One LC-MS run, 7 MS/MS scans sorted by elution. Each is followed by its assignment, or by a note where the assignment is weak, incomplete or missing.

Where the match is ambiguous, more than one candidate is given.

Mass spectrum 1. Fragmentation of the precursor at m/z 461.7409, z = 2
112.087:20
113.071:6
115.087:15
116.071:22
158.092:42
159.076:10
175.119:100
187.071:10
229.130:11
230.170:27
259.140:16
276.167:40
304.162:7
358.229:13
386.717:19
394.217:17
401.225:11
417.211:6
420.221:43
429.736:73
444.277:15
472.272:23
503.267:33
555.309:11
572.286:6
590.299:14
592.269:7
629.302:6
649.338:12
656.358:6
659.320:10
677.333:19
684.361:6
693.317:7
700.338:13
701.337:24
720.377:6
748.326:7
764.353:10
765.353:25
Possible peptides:
1. [TMT6plex]-TGDSSAR (prob. 0.75)
2. another sequence or form (prob. 0.25)
Interpreted peaks: 175.119 [y1] | 420.221 [y4] | 592.269 [y6] | 503.267 [b3] | 590.299 [b4] | 677.333 [b5] | 158.092 [y1-NH3] | 229.130 [y2-NH3] | 572.286 [b4-H2O] | 659.320 [b5-H2O] | 649.338 [a5] | 112.087 [imm. R-NH3] | 230.170 [tag ion]

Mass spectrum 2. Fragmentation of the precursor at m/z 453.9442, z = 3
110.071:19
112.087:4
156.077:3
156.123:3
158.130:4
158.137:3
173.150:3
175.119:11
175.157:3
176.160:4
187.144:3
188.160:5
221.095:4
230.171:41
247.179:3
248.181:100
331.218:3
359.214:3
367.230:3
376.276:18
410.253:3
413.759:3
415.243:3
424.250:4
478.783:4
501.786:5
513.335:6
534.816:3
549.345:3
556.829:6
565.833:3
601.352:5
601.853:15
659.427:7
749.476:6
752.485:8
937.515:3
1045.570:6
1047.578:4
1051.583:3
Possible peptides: unassigned

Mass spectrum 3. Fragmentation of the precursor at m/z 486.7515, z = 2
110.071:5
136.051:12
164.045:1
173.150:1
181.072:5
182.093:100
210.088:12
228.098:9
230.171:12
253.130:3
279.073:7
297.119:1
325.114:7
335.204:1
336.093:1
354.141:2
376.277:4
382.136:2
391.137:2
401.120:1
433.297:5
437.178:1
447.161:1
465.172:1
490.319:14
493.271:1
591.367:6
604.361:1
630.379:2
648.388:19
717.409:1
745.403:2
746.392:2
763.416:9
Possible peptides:
1. [Acetyl]-SSHEGGK[TMT6plex] (prob. 0.60)
2. another sequence or form (prob. 0.40)
Interpreted peaks: 376.277 [y1] | 433.297 [y2] | 490.319 [y3] | 354.141 [b3] | 465.172 [b4-H2O] | 110.071 [imm. H] | 230.171 [tag ion]

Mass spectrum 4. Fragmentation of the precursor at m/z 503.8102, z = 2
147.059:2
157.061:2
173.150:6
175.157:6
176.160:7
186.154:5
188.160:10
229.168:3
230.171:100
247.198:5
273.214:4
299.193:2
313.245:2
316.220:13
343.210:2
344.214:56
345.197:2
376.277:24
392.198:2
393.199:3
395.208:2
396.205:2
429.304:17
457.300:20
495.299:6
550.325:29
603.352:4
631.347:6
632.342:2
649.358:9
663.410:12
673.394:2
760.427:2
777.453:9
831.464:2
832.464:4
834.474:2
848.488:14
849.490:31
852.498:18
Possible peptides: no confident match

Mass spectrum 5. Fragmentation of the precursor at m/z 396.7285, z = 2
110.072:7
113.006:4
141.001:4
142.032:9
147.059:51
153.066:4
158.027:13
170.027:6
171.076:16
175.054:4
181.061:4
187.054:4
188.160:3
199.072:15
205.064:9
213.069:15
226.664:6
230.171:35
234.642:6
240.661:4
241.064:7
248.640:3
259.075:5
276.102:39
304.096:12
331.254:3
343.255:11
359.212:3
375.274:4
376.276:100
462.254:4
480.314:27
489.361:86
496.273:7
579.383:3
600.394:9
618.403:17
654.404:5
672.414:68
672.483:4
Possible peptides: not identified

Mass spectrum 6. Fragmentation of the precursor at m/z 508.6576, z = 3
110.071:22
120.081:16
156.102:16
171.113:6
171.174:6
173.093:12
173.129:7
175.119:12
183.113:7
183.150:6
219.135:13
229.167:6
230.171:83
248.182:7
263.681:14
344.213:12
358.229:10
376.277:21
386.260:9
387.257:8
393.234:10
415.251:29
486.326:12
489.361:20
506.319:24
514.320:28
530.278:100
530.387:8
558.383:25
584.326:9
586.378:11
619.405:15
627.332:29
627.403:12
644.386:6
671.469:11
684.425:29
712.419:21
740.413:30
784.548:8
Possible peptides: no reliable match

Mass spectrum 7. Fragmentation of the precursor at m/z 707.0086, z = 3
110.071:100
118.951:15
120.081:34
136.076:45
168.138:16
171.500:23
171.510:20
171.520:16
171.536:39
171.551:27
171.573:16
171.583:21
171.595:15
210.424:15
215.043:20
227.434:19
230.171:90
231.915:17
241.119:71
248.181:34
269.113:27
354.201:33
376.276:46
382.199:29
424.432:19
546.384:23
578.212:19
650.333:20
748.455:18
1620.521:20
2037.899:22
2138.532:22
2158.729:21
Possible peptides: unidentified

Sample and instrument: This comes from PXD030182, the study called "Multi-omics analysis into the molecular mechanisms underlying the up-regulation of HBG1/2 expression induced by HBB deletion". Sample species: Homo sapiens. The study asks how homozygous knockout of HBB in the human erythroid progenitor cell line HUDEP2 leads to up-regulation of HBG1/2 (fetal globin). Wild-type and HBB-knockout cells (three biological replicates each) were compared by ATAC-seq, RNA-seq, TMT-labelled proteomics and TiO2-enriched phosphoproteomics. Experimental condition: strain: HUDEP2; material: cells; mixed conditions: wild type and HBB knockout. Proteins were proteolysed with trypsin. Spectra were acquired by HCD fragmentation; the instrument was LTQ Orbitrap.